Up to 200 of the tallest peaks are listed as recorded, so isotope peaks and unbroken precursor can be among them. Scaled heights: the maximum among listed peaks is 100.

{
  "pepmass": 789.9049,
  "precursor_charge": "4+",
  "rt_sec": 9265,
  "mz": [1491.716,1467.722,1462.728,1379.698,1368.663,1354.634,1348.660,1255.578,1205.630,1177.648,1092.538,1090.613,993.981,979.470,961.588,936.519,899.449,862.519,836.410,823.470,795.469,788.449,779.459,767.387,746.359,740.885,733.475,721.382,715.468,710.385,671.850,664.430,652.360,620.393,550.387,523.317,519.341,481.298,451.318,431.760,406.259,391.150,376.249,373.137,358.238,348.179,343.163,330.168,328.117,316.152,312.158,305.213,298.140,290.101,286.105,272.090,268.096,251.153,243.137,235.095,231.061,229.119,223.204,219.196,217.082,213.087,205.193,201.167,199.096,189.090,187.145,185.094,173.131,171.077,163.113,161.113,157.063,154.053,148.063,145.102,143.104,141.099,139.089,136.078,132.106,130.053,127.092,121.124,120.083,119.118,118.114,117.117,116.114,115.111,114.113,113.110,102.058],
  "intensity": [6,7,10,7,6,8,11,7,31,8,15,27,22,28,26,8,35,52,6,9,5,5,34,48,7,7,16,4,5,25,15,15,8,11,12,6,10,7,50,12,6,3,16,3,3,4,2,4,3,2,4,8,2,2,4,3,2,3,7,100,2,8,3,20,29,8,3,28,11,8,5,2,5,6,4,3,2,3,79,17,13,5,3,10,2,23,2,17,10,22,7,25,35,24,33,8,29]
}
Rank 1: (+304.21)-AFEDPDIIHVDDTVDPVRDLEIISE
Posterior probability: 99%
Calculated mass: 3155.5817 Da
Cleavages seen: 15 of 24
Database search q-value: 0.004
Neutral mass: 3155.590 Da
Cleavage: one end was not made by the enzyme
Annotated peaks: y2 = 235.095 | y1 = 148.063 | b4 = 767.387 | b21+++ = 899.449 | reporter = 116.114 | reporter = 114.113 | b8 = 1205.630 | y2-H2O = 217.082 | b6 = 979.470 | internal PVRDLE = 710.385 | reporter = 117.117 | reporter = 115.111 | reporter = 119.118 | b15++ = 993.981 | b1 = 376.249 | b7 = 1092.538 | b9++ = 671.850 | b21++ = 1348.660 | intact tag = 305.213 | internal DI = 229.119 | internal DP = 213.087 | reporter = 113.110 | b3 = 652.360 | reporter = 118.114 | b12++ = 836.410 | b2 = 523.317 | b10++ = 721.382 | y3 = 348.179 | y3-H2O = 330.168 | internal DTV = 316.152 | internal DTV-H2O = 298.140 | internal DD = 231.061

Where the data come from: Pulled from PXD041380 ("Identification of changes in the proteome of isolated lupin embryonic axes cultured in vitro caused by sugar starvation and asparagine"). Species listed for the study: Lupinus albus and Lupinus mutabilis. The study asks how sugar starvation and asparagine feeding change the proteome of lupin embryonic axes, with a focus on lipid breakdown, peroxisomes and autophagy. Embryonic axes of white lupin and Andean lupin were isolated from imbibed seeds and cultured for 96 h in the dark on Heller medium with or without 60 mM sucrose, each with or without 35 mM asparagine. Proteins were compared by multiplexed iTRAQ labelling in three independent experiments. Sample details: material: embryonic axes; time: 96 h in vitro culture; medium: Heller medium. Digest: trypsin. Instrument used: Q Exactive.